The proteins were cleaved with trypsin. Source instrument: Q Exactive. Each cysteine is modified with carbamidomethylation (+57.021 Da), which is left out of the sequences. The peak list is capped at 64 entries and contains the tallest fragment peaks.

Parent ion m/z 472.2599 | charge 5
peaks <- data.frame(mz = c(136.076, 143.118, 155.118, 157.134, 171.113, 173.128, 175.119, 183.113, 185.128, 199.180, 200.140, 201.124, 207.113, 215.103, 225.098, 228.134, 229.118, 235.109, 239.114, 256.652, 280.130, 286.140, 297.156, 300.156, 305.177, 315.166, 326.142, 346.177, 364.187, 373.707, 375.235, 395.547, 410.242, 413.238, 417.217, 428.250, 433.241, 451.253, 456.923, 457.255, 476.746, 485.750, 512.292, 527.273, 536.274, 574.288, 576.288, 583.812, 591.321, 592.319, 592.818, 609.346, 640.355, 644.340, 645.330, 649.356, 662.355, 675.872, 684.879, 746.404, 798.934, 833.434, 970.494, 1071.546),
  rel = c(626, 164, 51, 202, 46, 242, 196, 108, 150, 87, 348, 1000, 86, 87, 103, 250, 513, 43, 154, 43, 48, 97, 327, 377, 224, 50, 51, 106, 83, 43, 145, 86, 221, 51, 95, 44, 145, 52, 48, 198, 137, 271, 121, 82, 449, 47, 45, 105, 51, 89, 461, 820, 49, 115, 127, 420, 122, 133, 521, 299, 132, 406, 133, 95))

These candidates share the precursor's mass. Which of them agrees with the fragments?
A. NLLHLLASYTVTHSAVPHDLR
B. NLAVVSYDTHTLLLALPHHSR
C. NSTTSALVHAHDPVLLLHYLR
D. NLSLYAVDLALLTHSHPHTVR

D fits best.

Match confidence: 0.99
Peak annotations: [(175.119, "y(1)"), (375.235, "y(3)"), (512.292, "y(4)"), (256.652, "y(4)++"), (609.346, "y(5)"), (305.177, "y(5)++"), (746.404, "y(6)"), (373.707, "y(6)++"), (833.434, "y(7)"), (417.217, "y(7)++"), (970.494, "y(8)"), (485.750, "y(8)++"), (1071.546, "y(9)"), (536.274, "y(9)++"), (592.818, "y(10)++"), (395.547, "y(10)+++"), (649.356, "y(11)++"), (433.241, "y(11)+++"), (684.879, "y(12)++"), (456.923, "y(12)+++"), (798.934, "y(14)++"), (228.134, "b(2)"), (315.166, "b(3)"), (428.250, "b(4)"), (591.321, "b(5)"), (662.355, "b(6)"), (592.319, "y(5)-NH3"), (476.746, "y(8)-H2O++"), (527.273, "y(9)-H2O++"), (583.812, "y(10)-H2O++"), (640.355, "y(11)-H2O++"), (675.872, "y(12)-H2O++"), (297.156, "b(3)-H2O"), (410.242, "b(4)-H2O"), (574.288, "b(5)-NH3"), (644.340, "b(6)-H2O"), (645.330, "b(6)-NH3"), (200.140, "a(2)"), (143.118, "internal AV-CO"), (157.134, "internal LA-CO"), (171.113, "internal AV"), (173.128, "internal LS-CO"), (183.113, "internal LS-H2O"), (185.128, "internal LA"), (201.124, "internal LS"), (207.113, "internal YA-CO"), (215.103, "internal VD"), (225.098, "internal HS"), (229.118, "internal DL"), (235.109, "internal YA"), (239.114, "internal TH"), (286.140, "internal AVD"), (300.156, "internal DLA"), (326.142, "internal THS"), (346.177, "internal SLY-H2O"), (364.187, "internal SLY"), (413.238, "internal DLAL"), (136.076, "Y immonium")]